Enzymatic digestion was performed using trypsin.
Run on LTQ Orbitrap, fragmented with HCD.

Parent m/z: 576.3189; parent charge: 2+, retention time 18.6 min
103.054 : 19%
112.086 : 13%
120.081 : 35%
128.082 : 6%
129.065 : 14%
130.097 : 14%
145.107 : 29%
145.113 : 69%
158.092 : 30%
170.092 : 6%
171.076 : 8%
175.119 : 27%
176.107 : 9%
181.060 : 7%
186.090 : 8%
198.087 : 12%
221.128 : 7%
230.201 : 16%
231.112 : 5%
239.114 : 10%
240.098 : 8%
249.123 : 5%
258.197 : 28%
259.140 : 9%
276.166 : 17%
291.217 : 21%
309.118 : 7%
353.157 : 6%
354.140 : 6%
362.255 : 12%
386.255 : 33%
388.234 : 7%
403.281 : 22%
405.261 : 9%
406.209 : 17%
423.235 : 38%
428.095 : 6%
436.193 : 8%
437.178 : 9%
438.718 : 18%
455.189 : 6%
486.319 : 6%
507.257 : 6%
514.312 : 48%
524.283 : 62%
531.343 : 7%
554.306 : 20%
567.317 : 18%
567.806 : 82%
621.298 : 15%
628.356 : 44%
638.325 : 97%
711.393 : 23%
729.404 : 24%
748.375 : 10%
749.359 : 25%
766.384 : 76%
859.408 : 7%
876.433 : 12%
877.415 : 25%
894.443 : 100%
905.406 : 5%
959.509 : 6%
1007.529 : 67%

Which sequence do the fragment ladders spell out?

The neutral mass is 1150.623 Da for the 2+ precursor at m/z 576.3189.

Reading from the C-terminal end, the y series starts at water plus a proton (19.018):
y1 175.119: +156.101 = R
y2 276.166: +101.047 = T
y3 423.235: +147.069 = F
y4 524.283: +101.048 = T
y5 638.325: +114.042 = N
y6 766.384: +128.059 = Q
y7 894.443: +128.059 = Q
Difference between MH+ and the last y ion: 257.19 = L/I with the terminal +144.10

b series from the N-terminal end, starting value H+ (1.007):
b2 386.255: +385.248 = a gap that could be L/I + Q, after taking off the terminal +144.10
b3 514.312: +128.057 = Q
b4 628.356: +114.044 = N
b5 729.404: +101.048 = T
Last b ion to whole peptide (MH+, less water): 404.22 = unidentified residues

The matching sequence is (itraq4)-IQQNTFTR, which has a calculated mass of 1150.622 Da. The masses do not tell L from I, so that choice is not read from the ladders.

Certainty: 0.99
Fragment matches:
ion	m/z
y1	175.119
y2	276.166
y3	423.235
y4	524.283
y5	638.325
y6	766.384
y7	894.443
b2	386.255
b3	514.312
b4	628.356
b5	729.404
y1-NH3	158.092
y2-NH3	259.140
y3-NH3	406.209
y4-NH3	507.257
y5-NH3	621.298
y6-H2O	748.375
y6-NH3	749.359
y7-H2O	876.433
y7-NH3	877.415
y7-H2O^2	438.718
b5-H2O	711.393
b7-H2O	959.509
a1	230.201
a3	486.319
p-H2O^2	567.317
p-NH3^2	567.806
TF-CO internal	221.128
TF-H2O internal	231.112
TF internal	249.123
R-NH3 immonium	112.086
F immonium	120.081